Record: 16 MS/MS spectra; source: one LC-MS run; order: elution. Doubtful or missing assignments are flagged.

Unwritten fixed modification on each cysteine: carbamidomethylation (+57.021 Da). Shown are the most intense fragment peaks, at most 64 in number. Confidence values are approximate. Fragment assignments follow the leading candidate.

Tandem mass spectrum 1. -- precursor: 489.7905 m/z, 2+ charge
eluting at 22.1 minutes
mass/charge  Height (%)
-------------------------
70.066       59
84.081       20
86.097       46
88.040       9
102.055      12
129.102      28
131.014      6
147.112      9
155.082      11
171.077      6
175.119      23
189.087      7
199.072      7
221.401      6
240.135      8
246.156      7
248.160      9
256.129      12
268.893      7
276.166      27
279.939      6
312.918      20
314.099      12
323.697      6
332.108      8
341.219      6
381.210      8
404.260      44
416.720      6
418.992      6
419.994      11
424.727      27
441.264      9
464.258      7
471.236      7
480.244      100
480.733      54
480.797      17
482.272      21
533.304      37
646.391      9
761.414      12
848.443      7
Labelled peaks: {"147.112": "y1 +K", "248.160": "y2 +T", "482.272": "y4 +PH", "441.264": "y8 2+", "155.082": "b2 +PG", "256.129": "b3 +T", "129.102": "y1-H2O", "464.258": "y4-H2O", "70.066": "imm. P", "84.081": "imm. K-NH3", "86.097": "imm. L/I"}
Candidate sequences:
1. PGTIKPHTK (80%)
2. another sequence or form (20%)
Further peaks fit a co-eluting peptide: ESDLEKTR [z=2] - y1 175.119, y2 276.166, b3 332.108, y3 404.260, y4 533.304, y5 646.391, y6 761.414, y7 848.443

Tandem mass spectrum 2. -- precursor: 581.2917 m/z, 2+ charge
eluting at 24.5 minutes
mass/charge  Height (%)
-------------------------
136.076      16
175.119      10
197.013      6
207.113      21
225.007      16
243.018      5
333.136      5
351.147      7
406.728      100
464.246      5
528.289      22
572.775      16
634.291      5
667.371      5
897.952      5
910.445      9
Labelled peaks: {"175.119": "y1 +R", "528.289": "y5", "406.728": "y8 2+ +GAR", "464.246": "y9 2+ +D", "634.291": "b6", "910.445": "y9-NH3", "207.113": "a2", "572.775": "precursor-NH3 2+", "136.076": "imm. Y"}
Candidate sequences:
1. YADGARPANAR (90%)
Mass error: +0.2 ppm
Intensity explained: 81%
Bonds covered: 4 of 10
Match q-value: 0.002
Protein's organism: Pseudomonas aeruginosa

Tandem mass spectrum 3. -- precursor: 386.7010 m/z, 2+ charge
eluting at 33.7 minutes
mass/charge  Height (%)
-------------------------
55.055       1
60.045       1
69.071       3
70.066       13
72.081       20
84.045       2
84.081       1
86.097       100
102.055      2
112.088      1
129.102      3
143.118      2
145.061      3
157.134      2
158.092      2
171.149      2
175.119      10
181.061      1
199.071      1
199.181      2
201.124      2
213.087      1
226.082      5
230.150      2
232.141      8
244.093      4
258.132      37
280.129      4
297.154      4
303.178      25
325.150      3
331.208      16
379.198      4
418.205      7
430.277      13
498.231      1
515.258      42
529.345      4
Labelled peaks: {"175.119": "y1 +R", "303.178": "y3 +GA", "418.205": "y4 +D", "515.258": "y5 +P", "258.132": "y5 2+", "145.061": "b2 +SG", "158.092": "y1-NH3", "498.231": "y5-NH3", "60.045": "a1", "230.150": "a3", "213.087": "int. PD", "244.093": "int. DGA", "70.066": "imm. P", "86.097": "imm. L/I", "112.088": "imm. R-NH3"}
Candidate sequences:
1. SGIPDGAR (90%)
Mass error: -0.1 ppm
Intensity explained: 71%
Bonds covered: 5 of 7
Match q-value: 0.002
Protein's organism: Pseudomonas aeruginosa

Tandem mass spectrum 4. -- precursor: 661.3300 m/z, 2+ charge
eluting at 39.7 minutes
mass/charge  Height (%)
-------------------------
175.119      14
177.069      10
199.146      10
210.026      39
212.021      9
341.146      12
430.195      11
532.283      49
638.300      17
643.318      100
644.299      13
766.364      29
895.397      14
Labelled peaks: {"175.119": "y1 +R", "638.300": "y5", "766.364": "y7 +GA", "895.397": "y8 +E", "199.146": "b2 +VV", "341.146": "int. GAPD"}
Candidate sequences:
1. VVEVEGAPDNHR (90%)
Mass error: +2.4 ppm
Intensity explained: 29%
Bonds covered: 5 of 11
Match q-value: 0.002
Protein's organism: Pseudomonas aeruginosa

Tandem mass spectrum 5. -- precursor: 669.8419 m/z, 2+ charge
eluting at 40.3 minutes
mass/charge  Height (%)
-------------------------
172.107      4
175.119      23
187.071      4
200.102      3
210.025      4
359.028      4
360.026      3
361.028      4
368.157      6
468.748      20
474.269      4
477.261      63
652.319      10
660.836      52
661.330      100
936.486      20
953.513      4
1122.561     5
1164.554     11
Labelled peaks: {"175.119": "y1 +R", "474.269": "y4 +GLE", "953.513": "y8", "477.261": "y8 2+", "200.102": "b2 +QA", "1164.554": "b11", "936.486": "y8-NH3", "468.748": "y8-NH3 2+", "1122.561": "y10-NH3", "368.157": "b4-H2O", "172.107": "a2", "660.836": "precursor-H2O 2+", "661.330": "precursor-NH3 2+", "187.071": "int. GE"}
Candidate sequences:
1. QAGEPPREGLER (85%)
2. another sequence or form (15%)
Mass error: +0.4 ppm
Intensity explained: 93%
Bonds covered: 4 of 11
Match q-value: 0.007
Protein's organism: Pseudomonas aeruginosa

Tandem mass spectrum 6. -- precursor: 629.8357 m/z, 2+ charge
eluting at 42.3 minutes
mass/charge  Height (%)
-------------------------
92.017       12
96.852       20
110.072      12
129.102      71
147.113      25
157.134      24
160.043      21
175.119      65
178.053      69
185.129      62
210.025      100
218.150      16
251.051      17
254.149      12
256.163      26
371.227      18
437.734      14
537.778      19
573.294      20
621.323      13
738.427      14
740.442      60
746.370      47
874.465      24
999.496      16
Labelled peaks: {"147.113": "y1 +K", "746.370": "y7", "874.465": "y8 +K", "437.734": "y8 2+", "537.778": "y10 2+ +AE", "573.294": "y11 2+ +A", "185.129": "b2 +LA", "256.163": "b3 +A", "129.102": "y1-H2O", "157.134": "a2", "621.323": "precursor-NH3 2+"}
Candidate sequences:
1. LAAEKAAEEAQK (95%)
Mass error: +0.3 ppm
Intensity explained: 43%
Bonds covered: 6 of 11
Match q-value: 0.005
Protein's organism: Pseudomonas aeruginosa

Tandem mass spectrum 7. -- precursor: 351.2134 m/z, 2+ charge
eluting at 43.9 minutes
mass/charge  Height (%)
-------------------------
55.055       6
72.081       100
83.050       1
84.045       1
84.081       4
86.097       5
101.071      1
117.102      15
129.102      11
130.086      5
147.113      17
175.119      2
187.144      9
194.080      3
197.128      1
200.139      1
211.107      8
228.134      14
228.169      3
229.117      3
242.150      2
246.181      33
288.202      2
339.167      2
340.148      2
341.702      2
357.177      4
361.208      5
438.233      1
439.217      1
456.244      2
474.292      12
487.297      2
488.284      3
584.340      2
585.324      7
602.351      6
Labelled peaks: {"147.113": "y1 +K", "246.181": "y2 +V", "229.117": "b2 +DL", "357.177": "b4 +GA", "456.244": "b5 +V", "129.102": "y1-H2O", "130.086": "y1-NH3", "228.169": "y2-H2O", "211.107": "b2-H2O", "339.167": "b4-H2O", "438.233": "b5-H2O", "228.134": "int. GAV", "242.150": "int. LGA", "72.081": "imm. V", "84.081": "imm. K-NH3", "86.097": "imm. L/I"}
Candidate sequences:
1. DLGAVVK (55%)
2. another sequence or form (45%)

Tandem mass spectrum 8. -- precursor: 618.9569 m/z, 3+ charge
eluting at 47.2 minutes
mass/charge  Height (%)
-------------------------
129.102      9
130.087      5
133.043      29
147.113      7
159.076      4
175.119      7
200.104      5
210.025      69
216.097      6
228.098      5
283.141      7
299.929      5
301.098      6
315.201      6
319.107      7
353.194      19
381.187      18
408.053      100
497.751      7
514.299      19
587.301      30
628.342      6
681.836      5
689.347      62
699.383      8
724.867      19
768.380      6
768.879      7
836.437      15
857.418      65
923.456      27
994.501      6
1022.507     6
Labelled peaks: none made
Candidate sequences: no peptide assigned
Seems to contain ions of: TGCSAPANTASHANPIER [z=3] - b2 159.076, y1 175.119, b3 319.107, y4 514.299, y5 628.342, y6 699.383, y7 836.437, y9 994.501

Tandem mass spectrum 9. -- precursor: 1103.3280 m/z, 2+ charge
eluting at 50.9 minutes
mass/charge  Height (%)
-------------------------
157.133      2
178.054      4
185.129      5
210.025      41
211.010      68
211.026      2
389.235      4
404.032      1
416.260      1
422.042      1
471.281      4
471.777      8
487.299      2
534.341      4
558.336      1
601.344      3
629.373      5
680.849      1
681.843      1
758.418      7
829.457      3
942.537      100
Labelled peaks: none made
Candidate sequences: no confident match

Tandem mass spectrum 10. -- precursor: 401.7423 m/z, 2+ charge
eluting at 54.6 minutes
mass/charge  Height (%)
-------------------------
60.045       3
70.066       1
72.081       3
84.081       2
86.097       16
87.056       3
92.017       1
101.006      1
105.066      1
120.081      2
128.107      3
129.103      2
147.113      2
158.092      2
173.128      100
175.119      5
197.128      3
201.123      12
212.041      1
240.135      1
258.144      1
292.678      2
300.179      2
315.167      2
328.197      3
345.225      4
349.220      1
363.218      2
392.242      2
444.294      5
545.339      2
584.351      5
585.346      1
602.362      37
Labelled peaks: {"175.119": "y1 +R", "345.225": "y3 +GI", "444.294": "y4 +V", "545.339": "y5 +T", "602.362": "y6 +G", "201.123": "b2 +SI", "258.144": "b3 +G", "158.092": "y1-NH3", "328.197": "y3-NH3", "584.351": "y6-H2O", "292.678": "y6-H2O 2+", "349.220": "y7-H2O 2+", "240.135": "b3-H2O", "60.045": "a1", "173.128": "a2", "315.167": "int. GTVG", "72.081": "imm. V", "86.097": "imm. L/I"}
Candidate sequences:
1. SIGTVGIR (90%)
Mass error: -1.0 ppm
Intensity explained: 87%
Bonds covered: 5 of 7
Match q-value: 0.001
Protein's organism: Pseudomonas aeruginosa

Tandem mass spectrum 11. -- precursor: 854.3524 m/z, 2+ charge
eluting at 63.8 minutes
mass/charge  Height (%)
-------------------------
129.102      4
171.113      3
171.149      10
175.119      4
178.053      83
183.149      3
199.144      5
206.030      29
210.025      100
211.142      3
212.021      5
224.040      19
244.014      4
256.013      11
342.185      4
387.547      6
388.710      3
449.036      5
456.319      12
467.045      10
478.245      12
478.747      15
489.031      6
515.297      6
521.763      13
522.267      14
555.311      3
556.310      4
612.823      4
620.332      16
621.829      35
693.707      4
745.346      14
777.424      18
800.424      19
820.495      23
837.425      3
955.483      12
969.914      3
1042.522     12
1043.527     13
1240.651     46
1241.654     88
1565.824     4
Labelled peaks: none made
Candidate sequences: no peptide assigned

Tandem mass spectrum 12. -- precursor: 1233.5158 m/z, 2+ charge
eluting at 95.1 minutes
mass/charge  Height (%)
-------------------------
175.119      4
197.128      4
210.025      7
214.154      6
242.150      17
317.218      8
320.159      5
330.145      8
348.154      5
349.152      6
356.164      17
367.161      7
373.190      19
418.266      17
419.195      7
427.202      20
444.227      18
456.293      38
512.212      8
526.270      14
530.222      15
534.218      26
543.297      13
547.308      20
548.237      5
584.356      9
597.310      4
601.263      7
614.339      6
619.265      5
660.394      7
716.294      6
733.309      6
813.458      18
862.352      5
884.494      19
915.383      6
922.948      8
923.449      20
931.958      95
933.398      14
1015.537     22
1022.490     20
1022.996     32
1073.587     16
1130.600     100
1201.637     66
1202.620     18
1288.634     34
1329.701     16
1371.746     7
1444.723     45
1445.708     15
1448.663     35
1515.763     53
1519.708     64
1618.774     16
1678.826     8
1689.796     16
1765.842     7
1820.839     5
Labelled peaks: none made
Candidate sequences: unknown

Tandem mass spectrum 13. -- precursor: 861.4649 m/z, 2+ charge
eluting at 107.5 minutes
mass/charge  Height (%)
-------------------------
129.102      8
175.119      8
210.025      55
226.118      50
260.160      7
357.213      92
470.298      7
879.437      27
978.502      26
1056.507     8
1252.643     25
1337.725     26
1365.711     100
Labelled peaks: {"260.160": "y2 +QL", "357.213": "y3 +P", "470.298": "y4 +L", "1056.507": "b10", "1365.711": "b13 +PVL", "1337.725": "a13", "226.118": "int. PQ"}
Candidate sequences:
1. GQNADVRVDTPVLPQL (90%)
Mass error: +2.6 ppm
Intensity explained: 66%
Bonds covered: 4 of 15
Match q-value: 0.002
Protein's organism: Pseudomonas aeruginosa

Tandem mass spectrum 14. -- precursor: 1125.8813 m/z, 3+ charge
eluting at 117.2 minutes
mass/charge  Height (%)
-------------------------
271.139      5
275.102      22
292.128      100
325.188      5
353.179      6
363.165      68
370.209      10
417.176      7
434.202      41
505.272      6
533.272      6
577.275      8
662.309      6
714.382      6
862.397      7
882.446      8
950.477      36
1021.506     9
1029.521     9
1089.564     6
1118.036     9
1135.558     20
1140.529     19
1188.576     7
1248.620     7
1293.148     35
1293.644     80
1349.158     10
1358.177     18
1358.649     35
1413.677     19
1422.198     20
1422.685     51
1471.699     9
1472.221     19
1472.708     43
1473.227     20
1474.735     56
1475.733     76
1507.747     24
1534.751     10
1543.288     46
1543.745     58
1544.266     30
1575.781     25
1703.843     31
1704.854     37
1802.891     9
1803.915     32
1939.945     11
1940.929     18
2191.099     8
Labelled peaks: {"577.275": "y5", "950.477": "y8 +PYI", "1021.506": "y9 +A", "1135.558": "y10 +N", "1248.620": "y11 +L", "1474.735": "y13 +PE", "1575.781": "y14 +T", "1703.843": "y15 +Q", "1802.891": "y16 +V", "1939.945": "y17 +H", "1293.148": "y23 2+", "1422.198": "y25 2+ +EE", "1471.699": "y26 2+ +V", "292.128": "b2 +YQ", "363.165": "b3 +A", "434.202": "b4 +A", "533.272": "b5 +V", "662.309": "b6 +E", "1349.158": "y24-NH3 2+", "1413.677": "y25-NH3 2+", "275.102": "b2-NH3", "417.176": "b4-NH3", "505.272": "a5", "271.139": "int. QAA", "325.188": "int. PIN", "370.209": "int. QAAV", "1293.644": "y23 2+ isotope", "1475.733": "y13 isotope", "1704.854": "y15 isotope"}
Candidate sequences:
1. YQAAVEEPINASYHVQTPELNAPYIAEMAR (95%)
Mass error: -0.6 ppm
Intensity explained: 61%
Bonds covered: 16 of 29
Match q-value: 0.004
Protein's organism: Pseudomonas aeruginosa

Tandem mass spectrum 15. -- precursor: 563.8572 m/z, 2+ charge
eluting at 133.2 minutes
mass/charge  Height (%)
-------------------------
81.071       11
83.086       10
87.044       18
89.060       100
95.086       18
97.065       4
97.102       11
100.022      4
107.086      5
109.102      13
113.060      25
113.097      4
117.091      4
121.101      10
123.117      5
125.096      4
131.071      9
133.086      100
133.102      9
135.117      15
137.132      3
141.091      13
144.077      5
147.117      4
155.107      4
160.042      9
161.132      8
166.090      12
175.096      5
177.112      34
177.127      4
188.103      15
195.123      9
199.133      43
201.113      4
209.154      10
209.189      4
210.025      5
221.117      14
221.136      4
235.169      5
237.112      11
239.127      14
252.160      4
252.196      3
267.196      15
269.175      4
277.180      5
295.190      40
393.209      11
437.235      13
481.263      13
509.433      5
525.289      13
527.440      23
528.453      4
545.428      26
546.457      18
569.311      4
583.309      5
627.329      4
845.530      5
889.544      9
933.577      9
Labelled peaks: none made
Candidate sequences: unassigned

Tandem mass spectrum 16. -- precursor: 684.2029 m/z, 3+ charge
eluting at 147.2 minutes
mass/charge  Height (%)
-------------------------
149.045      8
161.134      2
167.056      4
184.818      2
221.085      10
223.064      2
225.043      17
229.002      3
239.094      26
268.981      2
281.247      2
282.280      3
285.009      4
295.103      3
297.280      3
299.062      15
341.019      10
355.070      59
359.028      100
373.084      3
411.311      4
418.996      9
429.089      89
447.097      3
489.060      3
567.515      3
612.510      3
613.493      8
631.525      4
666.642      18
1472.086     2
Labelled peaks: none made
Candidate sequences: not identified

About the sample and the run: Material from Pseudomonas aeruginosa PAO1 was analysed. Sample conditions: strain: PAO1; material: cell lysate; medium: iron-starvation medium. Digestion: trypsin. Instrument: Q Exactive.